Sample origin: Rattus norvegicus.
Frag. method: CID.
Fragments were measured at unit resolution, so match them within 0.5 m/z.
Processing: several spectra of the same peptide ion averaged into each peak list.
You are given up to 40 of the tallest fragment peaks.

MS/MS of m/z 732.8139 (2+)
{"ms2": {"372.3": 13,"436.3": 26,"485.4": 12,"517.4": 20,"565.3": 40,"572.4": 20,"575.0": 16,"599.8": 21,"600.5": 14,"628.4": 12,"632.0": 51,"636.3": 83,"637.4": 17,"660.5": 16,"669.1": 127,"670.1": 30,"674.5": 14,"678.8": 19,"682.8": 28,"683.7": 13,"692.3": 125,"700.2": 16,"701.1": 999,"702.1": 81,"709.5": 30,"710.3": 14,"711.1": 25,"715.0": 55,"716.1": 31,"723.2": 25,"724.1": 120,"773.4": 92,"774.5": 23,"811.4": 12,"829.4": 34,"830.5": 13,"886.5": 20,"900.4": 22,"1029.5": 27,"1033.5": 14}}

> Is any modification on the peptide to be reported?
Yes (oxidation on M5 and oxidation on M11).

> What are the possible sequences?
TTNDM(+15.99)IHAENM(+15.99)R
Match confidence: high

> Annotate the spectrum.
436.3,y3
517.4,y8++
565.3,y4
632.0,y10++
636.3,y5
637.4,y5 isotope
692.3,b6
724.1,parent-H2O++
773.4,y6
774.5,y6 isotope
829.4,b7
830.5,b7 isotope
886.5,y7
900.4,b8
1029.5,b9

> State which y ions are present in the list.
y3, y4, y5, y6, y7, y8 and y10.

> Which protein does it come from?
Moesin (Msn, O35763), residues 539 to 550.